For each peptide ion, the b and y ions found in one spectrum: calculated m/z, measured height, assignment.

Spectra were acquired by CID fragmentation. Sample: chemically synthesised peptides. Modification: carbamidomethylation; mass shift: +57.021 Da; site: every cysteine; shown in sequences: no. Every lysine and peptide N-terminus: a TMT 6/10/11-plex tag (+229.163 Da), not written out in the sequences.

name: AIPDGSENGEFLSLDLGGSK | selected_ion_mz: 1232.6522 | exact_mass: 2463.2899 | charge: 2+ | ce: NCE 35
mz | RelativeIntensity | label
376.276 | 0.040 | y1
414.291 | 0.380 | b2
463.308 | 0.060 | y2
520.329 | 0.080 | y3
577.351 | 0.250 | y4
626.371 | 0.910 | b4
683.393 | 0.020 | b5
690.435 | 1.000 | y5
770.425 | 0.050 | b6
805.462 | 0.310 | y6
899.467 | 0.150 | b7
918.546 | 0.200 | y7
919.970 | 0.060 | y16^2
1005.578 | 0.540 | y8
1013.510 | 0.110 | b8
1026.010 | 0.230 | y18^2
1070.532 | 0.060 | b9
1082.552 | 0.100 | y19^2
1118.662 | 0.240 | y9
1199.574 | 0.250 | b10
1265.730 | 0.290 | y10
1346.643 | 0.160 | b11
1394.773 | 0.040 | y11
1451.794 | 0.150 | y12
1459.727 | 0.230 | b12
1546.759 | 0.080 | b13
1565.837 | 0.190 | y13
1659.843 | 0.060 | b14
1694.880 | 0.040 | y14
1774.870 | 0.470 | b15
1781.912 | 0.030 | y15
1838.933 | 0.740 | y16
1887.954 | 0.070 | b16
1944.975 | 0.050 | b17
1953.960 | 0.020 | y17

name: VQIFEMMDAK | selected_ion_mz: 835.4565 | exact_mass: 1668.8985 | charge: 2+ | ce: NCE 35
mz | RelativeIntensity | label
329.239 | 0.210 | b1
376.276 | 0.140 | y1
447.313 | 1.000 | y2
457.297 | 0.380 | b2
562.340 | 0.110 | y3
570.381 | 0.230 | b3
693.380 | 0.110 | y4
717.450 | 0.160 | b4
824.421 | 0.120 | y5
846.492 | 0.160 | b5
953.463 | 0.100 | y6
977.533 | 0.100 | b6
1100.532 | 0.170 | y7
1108.573 | 0.040 | b7
1213.616 | 0.060 | y8
1223.600 | 0.270 | b8
1294.637 | 0.020 | b9
1341.674 | 0.050 | y9

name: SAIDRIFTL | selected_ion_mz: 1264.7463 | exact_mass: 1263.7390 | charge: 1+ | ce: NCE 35
mz | RelativeIntensity | label
388.239 | 0.040 | b2
501.323 | 0.060 | b3
616.350 | 0.310 | b4
649.403 | 1.000 | y5
764.430 | 0.040 | y6
772.451 | 0.170 | b5
877.514 | 0.020 | y7
885.536 | 0.050 | b6
948.551 | 0.050 | y8
1032.604 | 0.100 | b7
1133.652 | 0.260 | b8

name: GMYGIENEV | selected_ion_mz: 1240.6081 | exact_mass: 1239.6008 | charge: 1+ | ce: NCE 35
mz | RelativeIntensity | label
418.232 | 0.110 | b2
581.295 | 0.250 | b3
638.317 | 0.380 | b4
751.401 | 0.450 | b5
823.383 | 0.020 | y7
880.444 | 0.660 | b6
994.487 | 0.430 | b7
1123.529 | 1.000 | b8

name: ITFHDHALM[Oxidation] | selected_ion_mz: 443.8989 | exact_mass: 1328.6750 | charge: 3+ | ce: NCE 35
mz | RelativeIntensity | label
166.053 | 0.210 | y1
279.137 | 0.060 | y2
343.254 | 0.040 | b1
350.174 | 0.010 | y3
364.718 | 0.030 | b4^2
370.163 | 0.040 | y6^2
490.761 | 0.260 | b6^2
526.280 | 1.000 | b7^2
582.822 | 0.890 | b8^2
591.370 | 0.090 | b3
602.260 | 0.030 | y5
728.429 | 0.010 | b4
739.319 | 0.010 | y6
843.456 | 0.020 | b5

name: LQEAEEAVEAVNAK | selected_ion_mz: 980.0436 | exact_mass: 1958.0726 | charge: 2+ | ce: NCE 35
mz | RelativeIntensity | label
343.254 | 0.260 | b1
376.276 | 0.390 | y1
447.313 | 0.300 | y2
471.313 | 0.340 | b2
515.808 | 0.250 | y8^2
561.356 | 0.830 | y3
600.355 | 0.660 | b3
644.851 | 0.020 | y10^2
660.424 | 0.430 | y4
671.393 | 0.410 | b4
731.461 | 0.830 | y5
800.435 | 0.740 | b5
860.504 | 0.890 | y6
929.478 | 1.000 | b6
959.572 | 0.450 | y7
1000.515 | 0.820 | b7
1030.609 | 0.670 | y8
1099.583 | 0.880 | b8
1159.652 | 0.520 | y9
1228.626 | 0.810 | b9
1288.695 | 0.360 | y10
1299.663 | 0.570 | b10
1359.732 | 0.530 | y11
1398.731 | 0.530 | b11
1488.774 | 0.260 | y12
1512.774 | 0.230 | b12
1583.811 | 0.230 | b13
1616.833 | 0.280 | y13

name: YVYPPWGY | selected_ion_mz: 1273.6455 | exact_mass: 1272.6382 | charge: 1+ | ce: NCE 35
mz | RelativeIntensity | label
393.234 | 0.050 | b1
492.302 | 0.260 | b2
522.235 | 0.050 | y4
619.287 | 1.000 | y5
655.365 | 0.740 | b3
752.418 | 0.090 | b4
782.351 | 0.140 | y6
1035.550 | 0.270 | b6
1092.572 | 0.380 | b7

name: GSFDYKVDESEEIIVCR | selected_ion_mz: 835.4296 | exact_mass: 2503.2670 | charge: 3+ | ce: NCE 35
mz | RelativeIntensity | label
459.739 | 0.065 | y7^2
547.302 | 0.097 | y4
578.824 | 0.129 | b6^2
625.290 | 0.065 | y10^2
628.358 | 0.194 | b7^2
636.319 | 0.613 | b4
660.386 | 0.097 | y5
674.824 | 0.032 | y11^2
685.871 | 0.742 | b8^2
750.393 | 0.258 | b9^2
789.429 | 0.129 | y6
793.909 | 0.290 | b10^2
853.453 | 0.129 | y12^2
858.430 | 0.065 | b11^2
922.951 | 0.387 | b12^2
934.985 | 1.000 | y13^2
979.493 | 0.258 | b13^2
992.498 | 0.097 | y14^2
1005.503 | 0.194 | y8
1036.035 | 0.258 | b14^2
1066.033 | 0.194 | y15^2
1085.570 | 0.065 | b15^2
1109.549 | 0.097 | y16^2
1134.546 | 0.258 | y9
1156.640 | 0.032 | b6
1165.585 | 0.226 | b16^2
1249.573 | 0.129 | y10
1370.736 | 0.032 | b8

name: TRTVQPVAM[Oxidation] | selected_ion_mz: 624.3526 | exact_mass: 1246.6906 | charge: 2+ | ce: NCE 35
mz | RelativeIntensity | label
237.090 | 0.150 | y2
408.250 | 0.150 | b5^2
433.212 | 0.320 | y4
456.777 | 0.200 | b6^2
459.247 | 0.150 | y8^2
487.319 | 0.020 | b2
506.311 | 0.750 | b7^2
541.830 | 1.000 | b8^2
561.270 | 0.080 | y5
588.367 | 0.020 | b3
687.435 | 0.060 | b4
815.494 | 0.540 | b5
917.487 | 0.020 | y8
1011.615 | 0.230 | b7
1082.652 | 0.170 | b8

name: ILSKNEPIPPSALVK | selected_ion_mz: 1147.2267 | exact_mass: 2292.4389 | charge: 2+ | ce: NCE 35
mz | RelativeIntensity | label
376.276 | 0.110 | y1
456.338 | 0.020 | b2
475.344 | 0.060 | y2
543.370 | 0.020 | b3
588.428 | 0.050 | y3
620.887 | 0.010 | b7^2
659.465 | 0.030 | y4
677.429 | 0.030 | b8^2
746.497 | 0.060 | y5
817.998 | 0.010 | b11^2
843.550 | 0.060 | y6
853.516 | 0.030 | b12^2
876.045 | 0.020 | y12^2
900.628 | 0.090 | b4
910.058 | 0.050 | b13^2
919.561 | 0.060 | y13^2
940.603 | 1.000 | y7
959.593 | 0.030 | b14^2
976.103 | 0.120 | y14^2
1014.671 | 0.220 | b5
1053.687 | 0.020 | y8
1150.740 | 0.060 | y9
1240.767 | 0.050 | b7
1279.782 | 0.040 | y10
1353.851 | 0.790 | b8
1393.825 | 0.070 | y11
1450.903 | 0.020 | b9
1634.988 | 0.030 | b11
1706.025 | 0.040 | b12
1751.083 | 0.020 | y12
1819.109 | 0.080 | b13
1838.115 | 0.040 | y13
1918.178 | 0.150 | b14
1951.199 | 0.020 | y14

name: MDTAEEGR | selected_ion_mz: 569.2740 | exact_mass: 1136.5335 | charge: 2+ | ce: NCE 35
mz | RelativeIntensity | label
175.119 | 0.060 | y1
232.140 | 0.500 | y2
361.211 | 0.540 | b1
476.238 | 0.910 | b2
490.226 | 0.070 | y4
561.263 | 0.120 | y5
577.285 | 0.100 | b3
648.322 | 0.240 | b4
662.310 | 0.790 | y6
777.365 | 1.000 | b5
906.408 | 0.920 | b6
963.429 | 0.210 | b7

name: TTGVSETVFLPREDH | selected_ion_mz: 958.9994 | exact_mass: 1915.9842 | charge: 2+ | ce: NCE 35
mz | RelativeIntensity | label
432.266 | 0.010 | b2
489.287 | 0.020 | b3
588.355 | 0.020 | b4
653.300 | 0.040 | y5
675.387 | 0.010 | b5
759.430 | 0.020 | b12^2
766.384 | 0.020 | y6
804.430 | 0.040 | b6
823.951 | 0.030 | b13^2
881.465 | 1.000 | b14^2
905.478 | 0.020 | b7
913.453 | 0.030 | y7
1004.546 | 0.020 | b8
1012.521 | 0.010 | y8
1113.569 | 0.020 | y9
1151.615 | 0.050 | b9
1264.699 | 0.060 | b10
1329.643 | 0.020 | y11
1761.922 | 0.010 | b14

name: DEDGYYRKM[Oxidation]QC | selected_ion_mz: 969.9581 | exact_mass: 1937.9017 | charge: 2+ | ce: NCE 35
mz | RelativeIntensity | label
345.197 | 0.146 | b1
474.240 | 0.094 | b2
564.762 | 0.021 | b7^2
589.267 | 0.958 | b3
646.288 | 0.042 | b4
647.318 | 0.010 | y7^2
675.828 | 0.750 | y8^2
733.342 | 0.125 | y9^2
743.391 | 0.094 | b8^2
797.863 | 1.000 | y10^2
809.352 | 0.073 | b5
811.400 | 0.052 | y4
816.908 | 0.115 | b9^2
880.938 | 0.427 | b10^2
1128.516 | 0.083 | b7
1130.565 | 0.062 | y6
1293.628 | 0.021 | y7
1350.650 | 0.573 | y8
1465.677 | 0.052 | y9
1594.719 | 0.062 | y10
1632.809 | 0.010 | b9
1760.868 | 0.010 | b10